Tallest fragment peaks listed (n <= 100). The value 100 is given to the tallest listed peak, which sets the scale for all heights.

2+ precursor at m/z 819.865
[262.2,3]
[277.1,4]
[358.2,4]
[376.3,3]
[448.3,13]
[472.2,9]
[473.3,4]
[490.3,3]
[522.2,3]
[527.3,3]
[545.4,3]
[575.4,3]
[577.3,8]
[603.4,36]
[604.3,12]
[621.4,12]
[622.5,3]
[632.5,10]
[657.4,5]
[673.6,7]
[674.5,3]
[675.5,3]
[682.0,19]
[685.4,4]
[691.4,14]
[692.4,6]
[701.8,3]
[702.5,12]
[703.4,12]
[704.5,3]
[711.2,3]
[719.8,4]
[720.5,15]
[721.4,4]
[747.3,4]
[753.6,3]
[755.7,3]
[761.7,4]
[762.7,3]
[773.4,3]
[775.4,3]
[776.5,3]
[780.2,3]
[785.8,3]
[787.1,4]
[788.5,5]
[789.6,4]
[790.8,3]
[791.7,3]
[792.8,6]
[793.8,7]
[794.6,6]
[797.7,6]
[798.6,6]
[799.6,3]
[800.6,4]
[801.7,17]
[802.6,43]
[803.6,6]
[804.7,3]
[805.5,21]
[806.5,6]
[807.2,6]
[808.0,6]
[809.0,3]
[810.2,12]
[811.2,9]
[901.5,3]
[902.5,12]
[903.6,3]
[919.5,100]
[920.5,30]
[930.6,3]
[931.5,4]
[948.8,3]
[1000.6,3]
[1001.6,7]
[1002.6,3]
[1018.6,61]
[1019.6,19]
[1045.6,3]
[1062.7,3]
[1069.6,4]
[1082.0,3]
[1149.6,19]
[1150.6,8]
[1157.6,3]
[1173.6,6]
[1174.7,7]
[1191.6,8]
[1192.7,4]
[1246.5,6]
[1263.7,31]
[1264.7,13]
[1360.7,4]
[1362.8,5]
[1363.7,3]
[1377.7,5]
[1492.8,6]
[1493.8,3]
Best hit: EFVNMVNNNEWDK (near certain)
Molecular formula: C71H103N19O24S; Calculated mass: 1637.7144 Da; Bond coverage: 10 of 12; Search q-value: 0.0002; Protein: mannose-6-phosphate isomerase (pmi, Q182H9); Position in protein: 138-150; Measured neutral mass: 1637.715 Da; Residues the ladder does not order: E1-F2, D12-K13
Peak identities: 919.5 = y7+; 1018.6 = y8+; 603.4 = b5-H2O+; 1263.7 = y10+; 920.5 = y7+ iso1; 805.5 = y6+; 1019.6 = y8+ iso1; 1149.6 = y9+; 682.0 = y11++; 720.5 = b6+; 691.4 = y5+; 448.3 = y3+; 1264.7 = y10+ iso1; 703.4 = b6-NH3+; 621.4 = b5+; 702.5 = b6-H2O+; 902.5 = y7-NH3+; 632.5 = y10++; 472.2 = b4-H2O+; 1191.6 = b10+; 577.3 = y4+; 1150.6 = y9+ iso1; 1001.6 = y8-NH3+; 1174.7 = b10-NH3+; 1173.6 = b10-H2O+; 1377.7 = b11+; 788.5 = y6-NH3+; 1362.8 = y11+; 721.4 = b6+ iso1; 931.5 = b8-NH3+; 1192.7 = b10+ iso1; 1360.7 = b11-NH3+; 262.2 = y2+; 930.6 = b8-H2O+; 1363.7 = y11+ iso1; 1002.6 = y8-NH3+ iso1; 903.6 = y7-NH3+ iso1; 622.5 = b5+ iso1; 490.3 = b4+; 704.5 = b6-NH3+ iso1; 1062.7 = b9+; 376.3 = b3+; 575.4 = y9++; 901.5 = y7-H2O+; 1000.6 = y8-H2O+; 1045.6 = b9-NH3+

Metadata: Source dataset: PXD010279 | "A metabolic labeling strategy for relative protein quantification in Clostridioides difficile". organism=Clostridioides difficile 630. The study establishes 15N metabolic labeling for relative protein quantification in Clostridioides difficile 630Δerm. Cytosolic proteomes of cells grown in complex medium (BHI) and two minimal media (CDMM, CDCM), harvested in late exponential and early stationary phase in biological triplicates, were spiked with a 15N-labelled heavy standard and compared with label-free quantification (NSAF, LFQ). Sample details: strain: 630Δerm; material: cells; extract: cytosolic protein fraction; medium: brain heart infusion (BHI) complex medium; time: late exponential phase; internal standard: 15N-labelled cells grown on 15N-CDCM. Protease for the digest: trypsin. Fragmentation: CID; instrument: LTQ Orbitrap Velos. Expect fragment mass errors of up to 0.5 m/z.